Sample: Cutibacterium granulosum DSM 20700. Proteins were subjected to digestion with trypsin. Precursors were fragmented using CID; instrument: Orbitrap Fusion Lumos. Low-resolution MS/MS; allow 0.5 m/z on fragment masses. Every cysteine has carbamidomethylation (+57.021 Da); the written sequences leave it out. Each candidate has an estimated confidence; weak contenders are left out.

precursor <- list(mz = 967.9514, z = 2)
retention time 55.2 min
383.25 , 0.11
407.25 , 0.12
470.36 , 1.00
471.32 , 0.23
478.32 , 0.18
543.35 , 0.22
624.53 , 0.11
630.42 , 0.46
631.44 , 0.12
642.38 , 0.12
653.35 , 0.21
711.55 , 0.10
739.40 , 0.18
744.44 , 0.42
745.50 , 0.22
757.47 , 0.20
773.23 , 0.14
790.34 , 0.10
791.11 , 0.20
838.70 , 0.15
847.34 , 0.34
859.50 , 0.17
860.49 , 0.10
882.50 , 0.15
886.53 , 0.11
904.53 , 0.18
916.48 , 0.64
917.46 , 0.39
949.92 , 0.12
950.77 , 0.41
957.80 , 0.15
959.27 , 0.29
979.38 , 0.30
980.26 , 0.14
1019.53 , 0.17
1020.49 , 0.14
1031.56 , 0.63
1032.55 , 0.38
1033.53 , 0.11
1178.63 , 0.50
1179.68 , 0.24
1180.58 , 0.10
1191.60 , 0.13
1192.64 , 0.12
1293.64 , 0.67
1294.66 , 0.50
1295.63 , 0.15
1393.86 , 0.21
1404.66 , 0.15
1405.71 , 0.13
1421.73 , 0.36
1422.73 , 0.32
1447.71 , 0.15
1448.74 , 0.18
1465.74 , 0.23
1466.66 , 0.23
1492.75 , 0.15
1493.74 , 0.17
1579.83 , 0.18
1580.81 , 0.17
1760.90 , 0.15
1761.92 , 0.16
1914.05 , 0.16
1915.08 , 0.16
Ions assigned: 470.36: y4, 1293.64: y11, 916.48: y8, 1031.56: y9, 1178.63: y10, 1294.66: y11 M+1, 630.42: y5, 744.44: y6, 917.46: y8 M+1, 1032.55: y9 M+1, 1421.73: y12, 847.34: y15++, 1422.73: y12 M+1, 959.27: prec-H2O++, 1179.68: y10 M+1, 471.32: y4 M+1, 1465.74: b13, 1466.66: b13 M+1, 745.50: y6 M+1, 757.47: b7, 1448.74: b13-NH3, 739.40: b7-H2O, 1579.83: y14, 904.53: b8, 859.50: y7, 1580.81: y14 M+1, 1019.53: b9, 1761.92: b16 M+1, 1760.90: b16, 1447.71: b13-H2O, 1404.66: y12-NH3, 1492.75: y13, 1020.49: b9 M+1, 1191.60: b11, 1405.71: y12-NH3 M+1, 642.38: b6, 631.44: y5 M+1, 1192.64: b11 M+1, 624.53: b6-H2O, 886.53: b8-H2O, 790.34: y14++, 711.55: y12++, 860.49: y7 M+1
Candidate peptides: {"ELLSAQDFDGDNCPVVR": "99%"}
Mods: only the fixed ones
Molecular formula: C81H127N23O30S
Monoisotopic mass: 1933.8840 Da
Precursor error: +2.2 ppm
Explained intensity: 76%
Bond coverage: 13 of 16
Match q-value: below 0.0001
Protein: Elongation factor Tu (tuf, U1G9Y4)
Residues: 158-174
Protein's organism: Cutibacterium granulosum
Neutral mass: 1933.888 Da
Stretches of unproven order: E1-L2, P14-V16